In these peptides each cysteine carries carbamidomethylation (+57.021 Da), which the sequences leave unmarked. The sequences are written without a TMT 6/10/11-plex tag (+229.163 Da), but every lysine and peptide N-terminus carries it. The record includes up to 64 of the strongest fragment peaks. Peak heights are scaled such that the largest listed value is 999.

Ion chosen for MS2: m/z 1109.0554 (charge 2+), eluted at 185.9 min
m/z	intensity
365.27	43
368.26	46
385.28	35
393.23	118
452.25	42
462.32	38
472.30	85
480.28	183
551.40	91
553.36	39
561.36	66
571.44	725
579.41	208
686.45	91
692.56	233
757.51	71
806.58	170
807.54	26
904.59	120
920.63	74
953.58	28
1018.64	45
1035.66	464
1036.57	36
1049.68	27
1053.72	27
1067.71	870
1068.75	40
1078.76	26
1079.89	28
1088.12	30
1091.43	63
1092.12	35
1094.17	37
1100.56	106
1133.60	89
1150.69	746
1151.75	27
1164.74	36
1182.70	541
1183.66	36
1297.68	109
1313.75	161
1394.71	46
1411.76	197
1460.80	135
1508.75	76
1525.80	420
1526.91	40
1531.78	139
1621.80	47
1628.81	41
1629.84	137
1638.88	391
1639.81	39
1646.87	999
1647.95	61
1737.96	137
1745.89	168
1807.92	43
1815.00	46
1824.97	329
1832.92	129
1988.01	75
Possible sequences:
* YSVLNNDDYFADVSPLR 0.99
Mods: only the fixed ones
Elemental formula: C97[13C]4H150N23[15N]O32
Mass error: +0.4 ppm
Share of listed intensity explained: 95%
Backbone bonds with an ion: 14 of 16
Protein's organism: Homo sapiens
Precursor neutral mass: 2216.096 Da
Order taken from the database: P15-R17
Labelled peaks:
1646.87: b12+
1067.71: y9+
1150.69: b8+
571.44: y5+
1182.70: y10+
1035.66: b7+
1525.80: y13+
1638.88: y14+
1824.97: y16+
692.56: b4+
579.41: b3+
1411.76: y12+
480.28: b2+
806.58: b5+
1745.89: b13+
1313.75: b9+
1531.78: b11+
1629.84: b12-NH3+
1737.96: y15+
1460.80: b10+
1832.92: b14+
904.59: y8+
393.23: b1+
1297.68: y11+
551.40: a3+
686.45: y6+
1133.60: b8-NH3+
472.30: y4+
1508.75: y13-NH3+
920.63: b6+
757.51: y7+
561.36: b3-H2O+
1647.95: b12+ isotope
1621.80: y14-NH3+
1394.71: y12-NH3+
1815.00: b14-H2O+
368.26: y3-NH3+
1018.64: b7-NH3+
365.27: a1+
1807.92: y16-NH3+
452.25: a2+
1628.81: b12-H2O+
1068.75: y9+ isotope
1526.91: y13+ isotope
1639.81: y14+ isotope
553.36: y5-H2O+
462.32: b2-H2O+
1036.57: b7+ isotope
1183.66: y10+ isotope
1164.74: y10-H2O+
385.28: y3+
1049.68: y9-H2O+
1151.75: b8+ isotope
807.54: b5+ isotope

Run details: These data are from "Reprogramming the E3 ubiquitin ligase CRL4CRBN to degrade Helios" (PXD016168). The analysed material came from Homo sapiens. Protease: trypsin. The measurements used Orbitrap Fusion Lumos as the mass spectrometer and CID for fragmentation. Fragment tolerance: 0.5 m/z.